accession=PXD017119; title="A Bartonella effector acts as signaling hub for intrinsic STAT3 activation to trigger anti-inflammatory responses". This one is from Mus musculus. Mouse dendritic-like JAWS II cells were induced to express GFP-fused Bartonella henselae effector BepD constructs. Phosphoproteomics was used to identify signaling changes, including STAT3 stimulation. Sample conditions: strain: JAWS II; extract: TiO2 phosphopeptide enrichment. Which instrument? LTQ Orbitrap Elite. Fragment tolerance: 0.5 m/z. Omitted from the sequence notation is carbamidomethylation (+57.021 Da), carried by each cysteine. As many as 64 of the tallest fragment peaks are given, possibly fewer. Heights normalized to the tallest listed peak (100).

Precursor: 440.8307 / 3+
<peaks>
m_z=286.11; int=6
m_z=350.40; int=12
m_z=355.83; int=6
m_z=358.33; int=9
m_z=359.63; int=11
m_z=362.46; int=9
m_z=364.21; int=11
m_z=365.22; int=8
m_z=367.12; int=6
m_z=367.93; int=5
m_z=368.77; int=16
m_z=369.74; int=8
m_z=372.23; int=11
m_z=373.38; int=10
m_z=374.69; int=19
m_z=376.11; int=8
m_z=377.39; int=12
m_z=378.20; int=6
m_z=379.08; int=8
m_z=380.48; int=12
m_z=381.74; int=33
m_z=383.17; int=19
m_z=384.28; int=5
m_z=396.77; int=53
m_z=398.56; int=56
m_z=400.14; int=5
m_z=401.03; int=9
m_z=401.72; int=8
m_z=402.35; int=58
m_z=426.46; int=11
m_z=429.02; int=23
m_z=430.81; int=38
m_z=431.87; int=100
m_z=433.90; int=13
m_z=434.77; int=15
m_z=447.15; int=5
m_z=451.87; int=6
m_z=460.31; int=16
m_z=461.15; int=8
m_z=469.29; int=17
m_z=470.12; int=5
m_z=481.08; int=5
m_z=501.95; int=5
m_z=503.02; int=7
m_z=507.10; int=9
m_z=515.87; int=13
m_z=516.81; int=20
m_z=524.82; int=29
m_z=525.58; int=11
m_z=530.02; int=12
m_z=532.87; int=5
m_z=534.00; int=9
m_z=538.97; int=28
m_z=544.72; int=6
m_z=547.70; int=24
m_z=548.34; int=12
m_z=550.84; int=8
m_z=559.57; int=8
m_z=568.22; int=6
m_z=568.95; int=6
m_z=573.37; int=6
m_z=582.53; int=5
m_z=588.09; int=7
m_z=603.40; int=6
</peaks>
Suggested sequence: ERDM[+15.9949]PMT[+79.9663]CGK (0.80); ERDMPM[+15.9949]T[+79.9663]CGK (0.15)
Neutral mass: 1319.470 Da
Peaks accounted for under the best match:
m/z 364.21: y3
m/z 286.11: b2
m/z 401.03: b3
m/z 548.34: b4
m/z 447.15: y4-H3PO4
m/z 383.17: b3-H2O
m/z 384.28: b3-H2O iso1